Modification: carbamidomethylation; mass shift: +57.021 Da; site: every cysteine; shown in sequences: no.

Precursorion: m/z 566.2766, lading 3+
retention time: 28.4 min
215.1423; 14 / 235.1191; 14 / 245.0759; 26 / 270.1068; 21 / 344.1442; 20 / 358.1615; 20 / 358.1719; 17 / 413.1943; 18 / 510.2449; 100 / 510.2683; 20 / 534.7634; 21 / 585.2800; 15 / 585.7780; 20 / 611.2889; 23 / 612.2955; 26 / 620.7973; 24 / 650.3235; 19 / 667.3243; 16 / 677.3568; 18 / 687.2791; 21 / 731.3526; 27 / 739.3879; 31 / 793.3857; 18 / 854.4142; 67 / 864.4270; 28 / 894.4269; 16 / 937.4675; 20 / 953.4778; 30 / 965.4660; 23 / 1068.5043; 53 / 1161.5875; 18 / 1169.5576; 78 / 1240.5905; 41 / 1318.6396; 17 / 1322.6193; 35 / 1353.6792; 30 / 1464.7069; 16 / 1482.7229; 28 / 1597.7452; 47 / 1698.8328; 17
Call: VDEIATDVDKTPHAW
Conf.: 99%
Modifications: none; Matched intensity: 67%; Cleavages seen: 12 of 14; Species: Escherichia coli; Neutral mass: 1695.808 Da
Annotation:
* 235.12 = PH internal
* 245.08 = DE internal
* 344.14 = b3
* 358.16 = DEI internal
* 413.19 = y3
* 510.24 = y4
* 534.76 = y9 2+
* 585.28 = y10 2+
* 585.78 = b11-NH3 2+
* 611.29 = y5
* 612.30 = y11-NH3 2+
* 620.80 = y11 2+
* 739.39 = y6
* 854.41 = y7
* 953.48 = y8
* 1068.50 = y9
* 1169.56 = y10
* 1240.59 = y11
* 1353.68 = y12
* 1464.71 = y13-H2O
* 1482.72 = y13
* 1597.75 = y14

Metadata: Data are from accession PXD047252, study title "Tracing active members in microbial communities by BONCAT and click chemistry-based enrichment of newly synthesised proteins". Organisms in this study: Saccharomyces cerevisiae and Escherichia coli str. K-12 substr. W3110. Recorded for this sample: extract: newly synthesised protein eluate (amino acid-blocked streptavidin beads). The protease used was trypsin. The data come from Bruker Daltonics timsTOF series.